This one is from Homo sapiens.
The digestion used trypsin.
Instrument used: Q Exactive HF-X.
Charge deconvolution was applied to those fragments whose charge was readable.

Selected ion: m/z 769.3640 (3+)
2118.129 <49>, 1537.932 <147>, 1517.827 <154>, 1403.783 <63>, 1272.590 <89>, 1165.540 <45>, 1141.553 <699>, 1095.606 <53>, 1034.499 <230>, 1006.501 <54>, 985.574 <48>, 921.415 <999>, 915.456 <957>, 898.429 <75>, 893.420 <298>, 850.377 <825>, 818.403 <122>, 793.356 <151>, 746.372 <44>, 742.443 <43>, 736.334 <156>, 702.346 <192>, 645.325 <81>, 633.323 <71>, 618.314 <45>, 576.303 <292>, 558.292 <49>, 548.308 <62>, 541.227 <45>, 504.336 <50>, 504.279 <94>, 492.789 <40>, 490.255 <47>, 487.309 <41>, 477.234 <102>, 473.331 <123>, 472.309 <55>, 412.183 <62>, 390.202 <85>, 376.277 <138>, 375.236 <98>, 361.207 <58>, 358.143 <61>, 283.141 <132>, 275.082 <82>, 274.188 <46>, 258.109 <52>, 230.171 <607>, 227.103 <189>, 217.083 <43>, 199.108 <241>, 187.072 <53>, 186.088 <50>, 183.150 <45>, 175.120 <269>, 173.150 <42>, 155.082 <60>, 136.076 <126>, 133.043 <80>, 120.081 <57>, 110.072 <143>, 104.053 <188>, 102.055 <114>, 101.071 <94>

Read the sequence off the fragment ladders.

For the precursor at m/z 769.3640 in charge state 3+, the neutral mass is 2305.070 Da.

y ions, from the C-terminus, starting at water plus a proton (19.018):
y1 175.120: +156.102 = R
y2 274.188: +99.068 = V
y3 375.236: +101.048 = T
y4 504.279: +129.043 = E
y5 633.323: +129.044 = E
y7 818.403: +185.080 = a mass that would fit A + N, or G + Q
y8 915.456: +97.053 = P
y10 1141.553: +226.097 = a mass that would fit E + P
y11 1272.590: +131.037 = M
Final y -> MH+: 1033.49 = a gap, left open

In the b series, reading runs from the N-terminus and begins at a proton (1.007):
b1 390.202: +389.195 = C(+57.02) with the terminal +229.16
b2 477.234: +87.032 = S
b3 576.303: +99.069 = V
b4 736.334: +160.031 = C(+57.02)
b5 793.356: +57.022 = G
b6 850.377: +57.021 = G
b7 921.415: +71.038 = A
b8 1034.499: +113.084 = L/I
b9 1165.540: +131.041 = M

Partial sequence: (tmt)-C(cam)SVC(cam)GGALM<gap 226.097>P<gap 185.080>EETVR. Any L could be I.

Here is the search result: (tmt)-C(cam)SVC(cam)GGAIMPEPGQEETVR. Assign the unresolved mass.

226.097 = PE (calculated 226.095)
185.080 = GQ (calculated 185.080)
Whole peptide: calculated 2305.070 Da, measured 2305.070.

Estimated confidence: 99%
Ion assignments:
921.415: b7
915.456: y8
850.377: b6
1141.553: y10
230.171: intact tag
893.420: a7
576.303: b3
175.120: y1
199.108: int PE-CO
1034.499: b8
227.103: int PE
104.053: immonium M
736.334: b4
793.356: b5
283.141: int PGQ
818.403: y7
102.055: immonium E
477.234: b2
375.236: y3
101.071: immonium Q
504.279: y4
1272.590: y11
390.202: b1
275.082: int C(cam)GG
133.043: immonium C(cam)
898.429: y8-NH3
633.323: y5
548.308: a3
412.183: int EPGQ
358.143: int MPE
155.082: int PG
1006.501: a8
258.109: int QE
186.088: int GQ
558.292: b3-H2O
274.188: y2
541.227: int PGQEE
1165.540: b9